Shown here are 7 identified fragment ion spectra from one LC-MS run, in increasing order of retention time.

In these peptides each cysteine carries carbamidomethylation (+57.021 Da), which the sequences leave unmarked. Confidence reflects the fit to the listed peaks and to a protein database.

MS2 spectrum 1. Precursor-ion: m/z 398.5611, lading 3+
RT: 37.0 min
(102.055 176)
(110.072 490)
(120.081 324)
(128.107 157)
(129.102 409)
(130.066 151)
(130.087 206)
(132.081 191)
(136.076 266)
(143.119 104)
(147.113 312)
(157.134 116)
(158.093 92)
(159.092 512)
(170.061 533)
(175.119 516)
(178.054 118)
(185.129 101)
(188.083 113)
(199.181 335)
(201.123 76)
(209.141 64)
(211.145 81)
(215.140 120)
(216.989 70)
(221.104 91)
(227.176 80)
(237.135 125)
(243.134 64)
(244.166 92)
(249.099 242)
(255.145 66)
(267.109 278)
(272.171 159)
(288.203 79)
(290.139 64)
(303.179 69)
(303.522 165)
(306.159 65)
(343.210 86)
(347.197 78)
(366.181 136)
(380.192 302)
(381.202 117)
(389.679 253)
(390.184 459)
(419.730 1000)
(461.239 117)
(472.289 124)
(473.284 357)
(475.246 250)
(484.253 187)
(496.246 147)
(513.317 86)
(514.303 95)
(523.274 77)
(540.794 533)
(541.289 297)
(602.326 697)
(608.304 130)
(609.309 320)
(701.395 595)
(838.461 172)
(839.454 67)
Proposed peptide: ILEHVEGLQR
Confidence in the match: very high
Annotation: 419.730 = y7++, 602.326 = y5, 701.395 = y6, 540.794 = y9++, 175.119 = y1, 110.072 = imm(H), 473.284 = y4, 199.181 = a2, 380.192 = int LEH, 475.246 = y8-H2O++, 484.253 = y8++, 102.055 = imm(E), 838.461 = y7, 366.181 = int EHV, 158.093 = y1-NH3, 227.176 = b2, 303.179 = y2

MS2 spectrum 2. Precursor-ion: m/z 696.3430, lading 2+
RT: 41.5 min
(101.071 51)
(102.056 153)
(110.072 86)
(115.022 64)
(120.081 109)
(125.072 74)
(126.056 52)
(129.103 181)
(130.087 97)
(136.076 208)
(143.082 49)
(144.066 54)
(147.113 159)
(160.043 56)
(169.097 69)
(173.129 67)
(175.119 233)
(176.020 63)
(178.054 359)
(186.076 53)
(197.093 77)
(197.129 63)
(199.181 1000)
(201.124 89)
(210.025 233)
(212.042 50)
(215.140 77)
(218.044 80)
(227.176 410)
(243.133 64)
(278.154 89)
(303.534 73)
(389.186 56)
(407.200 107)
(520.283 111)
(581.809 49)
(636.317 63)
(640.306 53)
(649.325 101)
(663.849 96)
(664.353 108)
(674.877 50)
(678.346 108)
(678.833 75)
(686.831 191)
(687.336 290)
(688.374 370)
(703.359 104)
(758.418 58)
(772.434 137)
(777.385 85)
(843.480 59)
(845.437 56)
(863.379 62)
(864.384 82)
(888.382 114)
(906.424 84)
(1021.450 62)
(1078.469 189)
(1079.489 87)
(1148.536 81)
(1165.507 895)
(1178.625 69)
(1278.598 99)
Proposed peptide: ILSGDEQEIEMK
Confidence in the match: very high
Annotation: 199.181 = a2, 1165.507 = y10, 227.176 = b2, 687.336 = prec-H2O++, 1078.469 = y9, 129.103 = y1-H2O, 147.113 = y1, 102.056 = imm(E), 520.283 = y4, 407.200 = y3, 649.325 = y5, 1278.598 = y11, 130.087 = y1-NH3, 201.124 = int LS, 278.154 = y2, 777.385 = y6, 906.424 = y7, 215.140 = int EI-CO, 173.129 = int LS-CO, 243.133 = int EI, 1021.450 = y8, 389.186 = y3-H2O, 101.071 = imm(Q)

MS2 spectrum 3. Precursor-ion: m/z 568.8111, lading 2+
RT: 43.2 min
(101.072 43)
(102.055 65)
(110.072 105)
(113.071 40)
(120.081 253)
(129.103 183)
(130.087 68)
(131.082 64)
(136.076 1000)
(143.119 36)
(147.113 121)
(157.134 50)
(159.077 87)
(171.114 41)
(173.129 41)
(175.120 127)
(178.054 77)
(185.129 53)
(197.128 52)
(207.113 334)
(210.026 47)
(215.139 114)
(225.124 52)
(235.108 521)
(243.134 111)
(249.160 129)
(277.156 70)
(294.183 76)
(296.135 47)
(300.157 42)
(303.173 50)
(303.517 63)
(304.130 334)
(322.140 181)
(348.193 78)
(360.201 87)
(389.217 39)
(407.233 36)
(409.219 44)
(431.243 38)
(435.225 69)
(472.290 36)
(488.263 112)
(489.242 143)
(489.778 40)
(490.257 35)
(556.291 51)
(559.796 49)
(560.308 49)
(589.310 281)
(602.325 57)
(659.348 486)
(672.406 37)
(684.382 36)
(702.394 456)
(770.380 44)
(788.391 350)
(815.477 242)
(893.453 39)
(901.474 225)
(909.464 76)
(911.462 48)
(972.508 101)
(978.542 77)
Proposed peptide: GTYLLTGHFK
Confidence in the match: very high
Annotation: 136.076 = imm(Y), 702.394 = y6, 304.130 = b3-H2O, 589.310 = y5, 120.081 = imm(F), 815.477 = y7, 129.103 = y1-H2O, 322.140 = b3, 147.113 = y1, 215.139 = int LT, 488.263 = y4, 110.072 = imm(H), 159.077 = b2, 978.542 = y8, 294.183 = y2, 277.156 = y2-NH3, 435.225 = b4, 130.087 = y1-NH3, 131.082 = a2, 197.128 = int LT-H2O, 296.135 = int TGH, 409.219 = int LTGH, 489.778 = y8++, 431.243 = y3, 684.382 = y6-H2O, 407.233 = a4

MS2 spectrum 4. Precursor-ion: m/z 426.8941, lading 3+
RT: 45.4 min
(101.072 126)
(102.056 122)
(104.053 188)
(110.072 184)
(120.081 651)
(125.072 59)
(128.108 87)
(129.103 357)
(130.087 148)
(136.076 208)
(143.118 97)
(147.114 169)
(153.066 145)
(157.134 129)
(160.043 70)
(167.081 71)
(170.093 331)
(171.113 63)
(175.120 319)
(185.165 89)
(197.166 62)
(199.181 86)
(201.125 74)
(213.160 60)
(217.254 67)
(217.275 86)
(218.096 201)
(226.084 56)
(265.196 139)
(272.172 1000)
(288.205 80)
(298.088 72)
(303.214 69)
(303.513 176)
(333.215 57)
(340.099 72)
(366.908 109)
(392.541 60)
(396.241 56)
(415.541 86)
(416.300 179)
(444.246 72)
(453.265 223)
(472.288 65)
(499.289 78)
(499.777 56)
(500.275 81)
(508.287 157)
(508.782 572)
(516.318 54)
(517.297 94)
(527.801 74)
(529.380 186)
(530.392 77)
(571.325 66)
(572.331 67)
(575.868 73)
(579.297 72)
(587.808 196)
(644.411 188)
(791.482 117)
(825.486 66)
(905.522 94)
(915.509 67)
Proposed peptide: NMQNFDLLRK
Confidence in the match: very high
Annotation: 120.081 = imm(F), 508.782 = y8-NH3++, 129.103 = y1-H2O, 453.265 = y7++, 218.096 = a2, 104.053 = imm(M), 644.411 = y5, 529.380 = y4, 416.300 = y3, 147.114 = y1, 508.287 = y8-H2O++, 130.087 = y1-NH3, 265.196 = y4++, 101.072 = imm(Q), 791.482 = y6, 517.297 = y8++, 905.522 = y7, 303.214 = y2, 396.241 = y6++

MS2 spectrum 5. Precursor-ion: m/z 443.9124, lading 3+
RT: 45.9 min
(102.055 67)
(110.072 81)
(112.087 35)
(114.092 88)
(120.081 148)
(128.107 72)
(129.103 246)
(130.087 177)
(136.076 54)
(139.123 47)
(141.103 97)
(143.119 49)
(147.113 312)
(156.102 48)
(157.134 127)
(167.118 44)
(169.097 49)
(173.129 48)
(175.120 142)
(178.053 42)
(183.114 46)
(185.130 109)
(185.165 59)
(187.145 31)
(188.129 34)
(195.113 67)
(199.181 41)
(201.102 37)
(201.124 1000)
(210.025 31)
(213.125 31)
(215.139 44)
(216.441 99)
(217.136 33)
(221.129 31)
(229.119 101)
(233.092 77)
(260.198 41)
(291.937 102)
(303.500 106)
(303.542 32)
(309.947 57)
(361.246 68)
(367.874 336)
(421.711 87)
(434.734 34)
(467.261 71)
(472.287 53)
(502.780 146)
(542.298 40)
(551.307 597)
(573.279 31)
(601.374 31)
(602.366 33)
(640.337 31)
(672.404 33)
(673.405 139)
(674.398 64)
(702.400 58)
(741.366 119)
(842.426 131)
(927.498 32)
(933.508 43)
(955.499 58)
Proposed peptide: DIPAFRPGDTLK
Confidence in the match: very high
Annotation: 201.124 = a2, 551.307 = y10++, 367.874 = y10+++, 147.113 = y1, 129.103 = y1-H2O, 130.087 = y1-NH3, 120.081 = imm(F), 502.780 = y9++, 229.119 = b2, 141.103 = int PA-CO, 467.261 = y8++, 361.246 = y3, 169.097 = int PA, 215.139 = int TL, 260.198 = y2, 542.298 = y10-H2O++, 112.087 = imm(R-NH3), 187.145 = int TL-CO

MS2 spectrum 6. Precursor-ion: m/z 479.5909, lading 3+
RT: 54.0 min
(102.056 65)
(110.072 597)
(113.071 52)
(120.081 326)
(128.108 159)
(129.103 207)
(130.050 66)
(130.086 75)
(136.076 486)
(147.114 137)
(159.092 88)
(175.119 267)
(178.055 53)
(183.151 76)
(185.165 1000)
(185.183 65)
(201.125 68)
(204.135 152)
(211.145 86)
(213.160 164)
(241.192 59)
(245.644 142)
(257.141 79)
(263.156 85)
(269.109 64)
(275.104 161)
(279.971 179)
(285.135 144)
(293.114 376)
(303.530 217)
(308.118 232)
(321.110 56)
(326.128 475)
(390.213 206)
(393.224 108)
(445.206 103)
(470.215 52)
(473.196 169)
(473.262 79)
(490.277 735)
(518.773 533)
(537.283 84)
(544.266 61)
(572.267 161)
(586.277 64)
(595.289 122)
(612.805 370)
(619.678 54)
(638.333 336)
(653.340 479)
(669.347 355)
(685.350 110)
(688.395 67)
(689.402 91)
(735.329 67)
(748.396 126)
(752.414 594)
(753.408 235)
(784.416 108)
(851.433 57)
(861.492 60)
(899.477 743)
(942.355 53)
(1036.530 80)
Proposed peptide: VIGMHFVYPAFR
Confidence in the match: very high
Annotation: 185.165 = a2, 899.477 = y7, 490.277 = y4, 110.072 = imm(H), 752.414 = y6, 518.773 = y8++, 136.076 = imm(Y), 653.340 = y5, 326.128 = int GMH, 612.805 = y10++, 669.347 = y11++, 120.081 = imm(F), 175.119 = y1, 473.196 = int GMHF, 213.160 = b2, 285.135 = int HF, 245.644 = y4++, 685.350 = b6, 784.416 = b7, 393.224 = y3, 1036.530 = y8, 257.141 = int HF-CO, 269.109 = int MH

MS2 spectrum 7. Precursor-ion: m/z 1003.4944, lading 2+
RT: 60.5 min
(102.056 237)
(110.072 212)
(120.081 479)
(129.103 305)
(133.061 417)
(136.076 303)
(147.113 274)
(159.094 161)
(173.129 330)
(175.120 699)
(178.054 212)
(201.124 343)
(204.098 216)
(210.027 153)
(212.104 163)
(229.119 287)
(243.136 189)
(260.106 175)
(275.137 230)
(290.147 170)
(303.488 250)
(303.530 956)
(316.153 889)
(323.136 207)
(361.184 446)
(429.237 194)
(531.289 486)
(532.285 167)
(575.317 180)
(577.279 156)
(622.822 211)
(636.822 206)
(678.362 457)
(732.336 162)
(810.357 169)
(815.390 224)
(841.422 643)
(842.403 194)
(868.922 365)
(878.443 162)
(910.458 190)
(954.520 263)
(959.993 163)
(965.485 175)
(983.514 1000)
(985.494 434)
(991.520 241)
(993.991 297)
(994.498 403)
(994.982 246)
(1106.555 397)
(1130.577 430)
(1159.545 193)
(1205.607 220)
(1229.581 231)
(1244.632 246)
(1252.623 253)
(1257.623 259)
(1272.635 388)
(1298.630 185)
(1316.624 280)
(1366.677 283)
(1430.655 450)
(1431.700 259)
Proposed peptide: TVDLFNSQM[+15.9949]IYFGIADR
Confidence in the match: very high
Annotation: 316.153 = b3, 175.120 = y1, 841.422 = y7, 531.289 = y5, 120.081 = imm(F), 678.362 = y6, 1430.655 = y12, 361.184 = y3, 994.498 = prec-H2O++, 201.124 = b2, 173.129 = a2, 136.076 = imm(Y), 1366.677 = y12-CH4SO, 1316.624 = y11, 954.520 = y8, 994.982 = prec-NH3++, 1229.581 = y10, 429.237 = b4, 1298.630 = y11-H2O, 290.147 = y2

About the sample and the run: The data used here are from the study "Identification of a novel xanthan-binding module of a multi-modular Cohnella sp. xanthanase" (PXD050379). This one is from Cohnella sp. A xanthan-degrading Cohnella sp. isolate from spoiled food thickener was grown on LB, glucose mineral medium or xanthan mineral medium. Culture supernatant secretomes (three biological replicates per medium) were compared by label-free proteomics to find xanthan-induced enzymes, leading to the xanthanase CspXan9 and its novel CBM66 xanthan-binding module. Recorded for this sample: strain: 56 VKM B-36720; genome: JAZDQE000000000; material: culture supernatant (secretome); extract: in-gel tryptic digest. Protein digestion was performed with trypsin. Mass spectrometer Q Exactive HF, fragmentation HCD.